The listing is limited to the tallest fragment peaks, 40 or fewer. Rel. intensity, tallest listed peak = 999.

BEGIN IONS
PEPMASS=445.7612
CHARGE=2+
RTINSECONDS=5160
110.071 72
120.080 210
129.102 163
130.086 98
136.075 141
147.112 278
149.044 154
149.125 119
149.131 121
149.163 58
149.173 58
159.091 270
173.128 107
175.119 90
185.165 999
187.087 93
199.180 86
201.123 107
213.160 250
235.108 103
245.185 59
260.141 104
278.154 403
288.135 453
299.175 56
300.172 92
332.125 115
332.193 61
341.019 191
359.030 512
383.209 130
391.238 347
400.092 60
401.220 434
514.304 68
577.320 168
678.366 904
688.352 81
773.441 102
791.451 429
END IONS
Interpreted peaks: 147.112 = y1 +K, 278.154 = y2 +M, 391.238 = y3 +L, 577.320 = y4 +W, 678.366 = y5 +T, 791.451 = y6 +L, 213.160 = b2 +VL, 129.102 = y1-H2O, 130.086 = y1-NH3, 260.141 = y2-H2O, 773.441 = y6-H2O, 185.165 = a2, 288.135 = int TW, 300.172 = int WL, 383.209 = int LTW-H2O, 401.220 = int LTW, 514.304 = int LTWL, 159.091 = immonium W
Possible sequences:
* VLTWLMK (confidence 0.99)
Matched intensity: 68% | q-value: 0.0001

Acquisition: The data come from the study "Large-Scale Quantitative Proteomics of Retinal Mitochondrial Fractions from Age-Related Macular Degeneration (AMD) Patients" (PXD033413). The sample is from Homo sapiens. The sample: material: retinal pigment epithelium, organelle-enriched fraction; clinical group: early AMD (Minnesota Grading System stage 2). The peptides come from proteins digested with trypsin. Acquired on Orbitrap Fusion Lumos.